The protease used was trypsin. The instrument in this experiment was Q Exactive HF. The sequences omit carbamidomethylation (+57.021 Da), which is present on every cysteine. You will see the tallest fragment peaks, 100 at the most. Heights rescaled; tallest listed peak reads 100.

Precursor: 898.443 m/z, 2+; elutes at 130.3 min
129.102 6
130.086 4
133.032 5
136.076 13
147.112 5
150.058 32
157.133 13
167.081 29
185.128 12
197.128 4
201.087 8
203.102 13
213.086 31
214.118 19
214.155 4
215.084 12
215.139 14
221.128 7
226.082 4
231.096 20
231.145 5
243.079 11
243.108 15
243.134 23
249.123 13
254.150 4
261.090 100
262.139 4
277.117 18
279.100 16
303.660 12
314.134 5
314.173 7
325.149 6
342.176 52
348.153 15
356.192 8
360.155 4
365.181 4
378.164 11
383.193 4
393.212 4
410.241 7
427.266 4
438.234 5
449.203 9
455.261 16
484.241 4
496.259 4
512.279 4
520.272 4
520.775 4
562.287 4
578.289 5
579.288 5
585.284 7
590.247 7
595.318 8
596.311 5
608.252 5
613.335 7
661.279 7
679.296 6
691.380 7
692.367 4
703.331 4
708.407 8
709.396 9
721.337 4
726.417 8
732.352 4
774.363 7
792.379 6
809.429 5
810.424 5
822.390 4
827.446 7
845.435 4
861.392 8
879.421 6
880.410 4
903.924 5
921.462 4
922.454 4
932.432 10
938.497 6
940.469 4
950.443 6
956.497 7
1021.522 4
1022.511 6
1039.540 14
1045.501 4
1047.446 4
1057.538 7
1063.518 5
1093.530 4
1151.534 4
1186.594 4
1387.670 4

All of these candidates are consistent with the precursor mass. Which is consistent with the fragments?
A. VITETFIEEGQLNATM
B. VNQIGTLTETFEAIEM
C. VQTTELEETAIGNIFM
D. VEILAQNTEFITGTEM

Answer B: VNQIGTLTETFEAIEM.

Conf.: firm
Peaks accounted for: 150.058 [y1], 279.100 [y2], 214.118 [b2], 342.176 [b3], 455.261 [b4], 512.279 [b5], 613.335 [b6], 726.417 [b7], 827.446 [b8], 956.497 [b9], 1057.538 [b10], 261.090 [y2-H2O], 325.149 [b3-NH3], 438.234 [b4-NH3], 595.318 [b6-H2O], 596.311 [b6-NH3], 708.407 [b7-H2O], 709.396 [b7-NH3], 810.424 [b8-NH3], 938.497 [b9-H2O], 1039.540 [b10-H2O], 1186.594 [b11-H2O], 1387.670 [b13-NH3], 427.266 [a4], 314.173 [internal-EAI], 348.153 [internal-FEA], 356.192 [internal-NQI], 360.155 [internal-ETF-H2O], 378.164 [internal-ETF], 449.203 [internal-TFEA]